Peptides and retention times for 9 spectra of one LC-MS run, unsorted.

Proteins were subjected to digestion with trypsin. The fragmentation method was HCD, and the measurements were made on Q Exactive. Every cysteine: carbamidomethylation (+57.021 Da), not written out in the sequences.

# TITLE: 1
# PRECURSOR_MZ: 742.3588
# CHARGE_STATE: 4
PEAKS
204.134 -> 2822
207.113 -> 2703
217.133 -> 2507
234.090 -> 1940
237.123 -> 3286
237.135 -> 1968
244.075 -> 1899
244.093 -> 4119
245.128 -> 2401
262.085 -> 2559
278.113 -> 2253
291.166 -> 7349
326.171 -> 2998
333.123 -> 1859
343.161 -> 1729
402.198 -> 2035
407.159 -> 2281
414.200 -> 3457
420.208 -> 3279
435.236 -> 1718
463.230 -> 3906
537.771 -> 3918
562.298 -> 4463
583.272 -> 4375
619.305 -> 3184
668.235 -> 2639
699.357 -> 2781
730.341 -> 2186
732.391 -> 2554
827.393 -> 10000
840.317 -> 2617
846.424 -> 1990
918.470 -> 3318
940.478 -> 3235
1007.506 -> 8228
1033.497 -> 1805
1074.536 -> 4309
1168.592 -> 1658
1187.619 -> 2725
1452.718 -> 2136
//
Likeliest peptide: TACTYNEIPLDHVHFLDLPFYESGK [98%]
Ions assigned: y2 at 204.134; int PF-CO at 217.133; int CT-CO at 234.090; int HV at 237.135; int CT-H2O at 244.075; int NE at 244.093; int PF at 245.128; int CT at 262.085; int YN at 278.113; y3 at 291.166; int PLD at 326.171; b3 at 333.123; y4-H2O at 402.198; int YNE at 407.159; y7 2+ at 414.200; y4 at 420.208; int PLDH at 463.230; int PLDHV at 562.298; y5 at 583.272; int PLDHVH at 699.357; y6 at 730.341; y7 at 827.393; b7 at 840.317; y8 at 940.478; y17 2+ at 1007.506; y10 at 1168.592; y12 at 1452.718
Probably co-isolated: FSDTDWLDEISR, charge 2, m/z 742.34; its peaks: y5 at 619.305; y6 at 732.391; y7 at 918.470; y8 at 1033.497
Eluted at 42.9 min

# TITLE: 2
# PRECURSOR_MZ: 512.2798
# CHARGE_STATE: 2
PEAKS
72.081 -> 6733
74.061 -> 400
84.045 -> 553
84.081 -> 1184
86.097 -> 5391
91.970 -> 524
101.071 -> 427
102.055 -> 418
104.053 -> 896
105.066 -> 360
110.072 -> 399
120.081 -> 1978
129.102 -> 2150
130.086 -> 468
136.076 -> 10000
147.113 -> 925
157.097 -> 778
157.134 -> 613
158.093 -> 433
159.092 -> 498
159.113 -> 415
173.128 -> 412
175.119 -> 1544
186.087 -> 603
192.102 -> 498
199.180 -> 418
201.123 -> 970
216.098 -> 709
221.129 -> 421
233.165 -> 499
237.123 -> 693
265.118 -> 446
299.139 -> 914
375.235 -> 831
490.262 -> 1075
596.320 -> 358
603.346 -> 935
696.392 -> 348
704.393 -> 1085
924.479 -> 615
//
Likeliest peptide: VGYTLDVTR [99%]
Ions assigned: V immonium at 72.081; T immonium at 74.061; L/I immonium at 86.097; a2 at 129.102; Y immonium at 136.076; b2 at 157.097; y1-NH3 at 158.093; int VT-CO at 173.128; y1 at 175.119; int VT at 201.123; y4-NH3 2+ at 237.123; int YT at 265.118; y3 at 375.235; y4 at 490.262; y5 at 603.346; y6 at 704.393; y8 at 924.479
Eluted at 18.0 min

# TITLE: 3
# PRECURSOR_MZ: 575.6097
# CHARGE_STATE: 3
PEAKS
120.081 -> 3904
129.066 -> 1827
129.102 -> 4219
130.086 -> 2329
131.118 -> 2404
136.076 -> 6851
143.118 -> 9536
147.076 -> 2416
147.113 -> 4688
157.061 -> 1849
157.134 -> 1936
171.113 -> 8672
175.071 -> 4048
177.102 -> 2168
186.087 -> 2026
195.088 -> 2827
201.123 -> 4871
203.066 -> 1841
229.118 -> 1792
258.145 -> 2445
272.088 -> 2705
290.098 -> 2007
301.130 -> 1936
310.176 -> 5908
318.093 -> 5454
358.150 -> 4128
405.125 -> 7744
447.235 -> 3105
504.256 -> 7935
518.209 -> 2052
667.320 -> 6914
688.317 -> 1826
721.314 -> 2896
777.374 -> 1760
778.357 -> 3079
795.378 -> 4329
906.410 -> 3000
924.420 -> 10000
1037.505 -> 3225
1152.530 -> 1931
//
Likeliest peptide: LGLSSDDIEQYGHYK [99%]
Ions assigned: y1-H2O at 129.102; y1-NH3 at 130.086; Y immonium at 136.076; a2 at 143.118; y2-NH3 2+ at 147.076; y1 at 147.113; int SS-H2O at 157.061; b2 at 171.113; int SS at 175.071; int GH at 195.088; int LS at 201.123; int SD at 203.066; int DI at 229.118; int GLS at 258.145; int SSD-H2O at 272.088; int SSD at 290.098; int HY at 301.130; y2 at 310.176; int SDD at 318.093; int YGH at 358.150; int SSDD at 405.125; y3 at 447.235; y4 at 504.256; y5 at 667.320; b7 at 688.317; y12 2+ at 721.314; y6-NH3 at 778.357; y6 at 795.378; y7-H2O at 906.410; y7 at 924.420; y8 at 1037.505; y9 at 1152.530
Eluted at 20.7 min

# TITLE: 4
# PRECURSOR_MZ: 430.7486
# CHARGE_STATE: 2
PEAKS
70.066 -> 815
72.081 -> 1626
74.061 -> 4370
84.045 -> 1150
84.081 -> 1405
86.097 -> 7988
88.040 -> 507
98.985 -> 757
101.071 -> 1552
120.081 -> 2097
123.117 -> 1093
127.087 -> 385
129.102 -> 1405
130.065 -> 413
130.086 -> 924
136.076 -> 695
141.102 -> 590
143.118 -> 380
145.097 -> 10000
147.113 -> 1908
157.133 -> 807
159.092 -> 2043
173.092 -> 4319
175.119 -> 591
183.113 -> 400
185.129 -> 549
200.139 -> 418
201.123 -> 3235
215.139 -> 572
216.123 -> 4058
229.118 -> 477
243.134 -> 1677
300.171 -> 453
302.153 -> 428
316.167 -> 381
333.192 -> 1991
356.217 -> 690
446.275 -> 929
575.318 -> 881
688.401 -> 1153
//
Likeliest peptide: TALELWK [99%]
Ions assigned: a1 at 74.061; E-H2O immonium at 84.045; K-NH3 immonium at 84.081; L/I immonium at 86.097; y1-H2O at 129.102; y1-NH3 at 130.086; a2 at 145.097; y1 at 147.113; int AL-CO at 157.133; W immonium at 159.092; b2 at 173.092; int AL at 185.129; int LE-CO at 215.139; int LE at 243.134; int LW at 300.171; y2-NH3 at 316.167; y2 at 333.192; int LEL at 356.217; y3 at 446.275; y4 at 575.318; y5 at 688.401
Eluted at 23.8 min

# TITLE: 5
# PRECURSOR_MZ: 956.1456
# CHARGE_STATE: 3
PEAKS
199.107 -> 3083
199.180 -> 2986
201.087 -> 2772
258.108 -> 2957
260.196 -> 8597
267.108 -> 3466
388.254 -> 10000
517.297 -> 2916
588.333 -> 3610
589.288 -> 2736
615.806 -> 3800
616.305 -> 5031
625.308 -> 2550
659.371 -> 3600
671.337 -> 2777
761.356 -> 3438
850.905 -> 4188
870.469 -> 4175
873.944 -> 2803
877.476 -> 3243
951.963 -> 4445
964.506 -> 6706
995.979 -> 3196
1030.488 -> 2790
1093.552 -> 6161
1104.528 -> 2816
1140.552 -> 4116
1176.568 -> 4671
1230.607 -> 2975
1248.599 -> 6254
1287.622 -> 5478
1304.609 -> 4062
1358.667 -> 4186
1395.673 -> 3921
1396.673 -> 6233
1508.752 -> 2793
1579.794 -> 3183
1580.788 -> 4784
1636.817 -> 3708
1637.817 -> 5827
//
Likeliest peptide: LLREETQCFAFLAGHESFAAAEGAIK [99%]
Ions assigned: a2 at 199.180; int AE at 201.087; int AEG at 258.108; y2 at 260.196; int HE at 267.108; y4 at 388.254; y5 at 517.297; y6 at 588.333; b9 2+ at 589.288; y12 2+ at 615.806; y12 2+ M+1 at 616.305; y7 at 659.371; b7 at 870.469; y9 at 877.476; b16 2+ at 951.963; y10 at 964.506; b8 at 1030.488; y11 at 1093.552; b19 2+ at 1104.528; y12 at 1230.607; b10 at 1248.599; y13 at 1287.622; y14 at 1358.667; b11 at 1395.673; b11 M+1 at 1396.673; b12 at 1508.752; b13 at 1579.794; b13 M+1 at 1580.788; b14 at 1636.817; b14 M+1 at 1637.817
Eluted at 35.0 min

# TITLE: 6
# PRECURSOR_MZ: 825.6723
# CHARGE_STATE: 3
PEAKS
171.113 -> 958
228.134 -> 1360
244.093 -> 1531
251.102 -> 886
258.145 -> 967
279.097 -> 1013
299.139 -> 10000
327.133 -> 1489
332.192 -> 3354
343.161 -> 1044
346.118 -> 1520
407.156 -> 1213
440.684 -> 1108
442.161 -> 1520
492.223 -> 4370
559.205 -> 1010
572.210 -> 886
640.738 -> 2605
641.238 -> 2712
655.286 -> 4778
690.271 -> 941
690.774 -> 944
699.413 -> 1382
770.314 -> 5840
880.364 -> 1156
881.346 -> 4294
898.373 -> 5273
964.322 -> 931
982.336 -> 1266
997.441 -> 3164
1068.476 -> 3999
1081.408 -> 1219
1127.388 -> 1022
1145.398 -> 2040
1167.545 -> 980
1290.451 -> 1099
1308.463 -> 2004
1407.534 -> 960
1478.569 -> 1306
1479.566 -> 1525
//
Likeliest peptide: YYDFDGHCSYVAVQDYCGQK [99%]
Ions assigned: int VA at 171.113; int VQ at 228.134; int QD at 244.093; int SY at 251.102; y2-NH3 at 258.145; int YD at 279.097; a2 at 299.139; b2 at 327.133; y3 at 332.192; int VQD at 343.161; int CGQ at 346.118; int QDY at 407.156; y7-H2O 2+ at 440.684; b3 at 442.161; y4 at 492.223; y5 at 655.286; y6 at 770.314; y7-H2O at 880.364; y7-NH3 at 881.346; y7 at 898.373; y8 at 997.441; y9 at 1068.476; b9-H2O at 1127.388; b9 at 1145.398; y10 at 1167.545; b10-H2O at 1290.451; b10 at 1308.463; b11 at 1407.534; b12 at 1478.569; b12 M+1 at 1479.566
Eluted at 22.8 min

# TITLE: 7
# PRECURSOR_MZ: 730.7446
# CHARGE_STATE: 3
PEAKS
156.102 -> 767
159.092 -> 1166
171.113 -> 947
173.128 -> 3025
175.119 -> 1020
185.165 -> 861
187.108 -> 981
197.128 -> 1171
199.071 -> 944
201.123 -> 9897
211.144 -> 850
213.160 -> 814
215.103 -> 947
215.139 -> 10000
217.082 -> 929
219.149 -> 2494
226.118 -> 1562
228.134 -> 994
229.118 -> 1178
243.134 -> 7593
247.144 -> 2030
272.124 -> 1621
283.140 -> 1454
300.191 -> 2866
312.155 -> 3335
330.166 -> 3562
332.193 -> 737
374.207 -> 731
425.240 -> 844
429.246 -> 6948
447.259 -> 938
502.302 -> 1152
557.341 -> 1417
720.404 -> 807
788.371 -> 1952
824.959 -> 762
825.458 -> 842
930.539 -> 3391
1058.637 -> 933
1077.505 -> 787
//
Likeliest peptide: IESLVFVQTDKPIYKPGQK [99%]
Ions assigned: int SL-CO at 173.128; int LV-CO at 185.165; int ES-H2O at 199.071; int SL at 201.123; int PI at 211.144; int LV at 213.160; a2 at 215.139; int ES at 217.082; int VF-CO at 219.149; int VQ at 228.134; b2 at 243.134; int VF at 247.144; int PGQ at 283.140; int SLV at 300.191; b3-H2O at 312.155; b3 at 330.166; y3 at 332.193; int PIY at 374.207; b4-H2O at 425.240; y4 at 429.246; int SLVF at 447.259; int KPIY at 502.302; y5 at 557.341; y6 at 720.404; y14 2+ at 824.959; y14 2+ M+1 at 825.458; y8 at 930.539; y9 at 1058.637
Eluted at 20.2 min

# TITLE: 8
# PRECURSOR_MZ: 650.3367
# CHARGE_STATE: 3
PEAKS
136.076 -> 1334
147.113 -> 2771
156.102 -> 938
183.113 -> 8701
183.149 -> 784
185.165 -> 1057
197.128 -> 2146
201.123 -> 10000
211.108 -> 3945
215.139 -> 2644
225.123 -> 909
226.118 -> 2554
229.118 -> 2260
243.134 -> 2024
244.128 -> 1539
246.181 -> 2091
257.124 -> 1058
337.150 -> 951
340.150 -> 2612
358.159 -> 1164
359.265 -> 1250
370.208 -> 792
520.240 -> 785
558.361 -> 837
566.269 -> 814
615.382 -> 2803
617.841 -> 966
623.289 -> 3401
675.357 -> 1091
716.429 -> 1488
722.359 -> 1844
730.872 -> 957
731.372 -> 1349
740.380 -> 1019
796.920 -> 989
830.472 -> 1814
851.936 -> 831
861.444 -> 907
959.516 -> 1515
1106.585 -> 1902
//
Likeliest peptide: EVELEDKFENTGAQLVK [99%]
Ions assigned: y1 at 147.113; a2 at 201.123; b2-H2O at 211.108; int EL-CO at 215.139; int EL-H2O at 225.123; b2 at 229.118; int EL at 243.134; int DK at 244.128; y2 at 246.181; int GAQ at 257.124; b3-H2O at 340.150; b3 at 358.159; y3 at 359.265; int GAQL at 370.208; int EDKF at 520.240; y5 at 558.361; y6 at 615.382; y11 2+ at 617.841; y12 2+ at 675.357; y7 at 716.429; y13-H2O 2+ at 730.872; y13-H2O 2+ M+1 at 731.372; y8 at 830.472; y15-H2O 2+ at 851.936; y9 at 959.516; y10 at 1106.585
Eluted at 23.5 min

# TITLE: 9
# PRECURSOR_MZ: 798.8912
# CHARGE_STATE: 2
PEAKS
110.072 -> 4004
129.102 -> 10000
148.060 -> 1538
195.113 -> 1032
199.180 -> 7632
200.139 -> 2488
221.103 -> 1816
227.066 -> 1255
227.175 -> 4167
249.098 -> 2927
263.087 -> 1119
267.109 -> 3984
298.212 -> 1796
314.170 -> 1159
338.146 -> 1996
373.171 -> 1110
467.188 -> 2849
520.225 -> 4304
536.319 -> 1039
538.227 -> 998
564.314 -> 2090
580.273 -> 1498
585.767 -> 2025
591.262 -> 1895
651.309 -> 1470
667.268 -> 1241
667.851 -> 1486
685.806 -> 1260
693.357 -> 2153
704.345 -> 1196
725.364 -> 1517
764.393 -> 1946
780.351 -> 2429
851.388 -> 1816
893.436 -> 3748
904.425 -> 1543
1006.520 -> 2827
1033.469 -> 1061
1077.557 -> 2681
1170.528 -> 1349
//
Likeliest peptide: LIAEHEAELAKEDE [99%]
Ions assigned: H immonium at 110.072; y1 at 148.060; a2 at 199.180; int AK at 200.139; b2 at 227.175; int EH-H2O at 249.098; y2 at 263.087; int EH at 267.109; b3 at 298.212; int IAE at 314.170; int AEH at 338.146; int KED at 373.171; int AEHE at 467.188; y4 at 520.225; a5 at 536.319; b5 at 564.314; y10 2+ at 585.767; y5 at 591.262; b12 2+ at 667.851; y12 2+ at 685.806; b6 at 693.357; y6 at 704.345; b13 2+ at 725.364; b7 at 764.393; b8 at 893.436; y8 at 904.425; b9 at 1006.520; y9 at 1033.469; b10 at 1077.557; y10 at 1170.528
Eluted at 13.7 min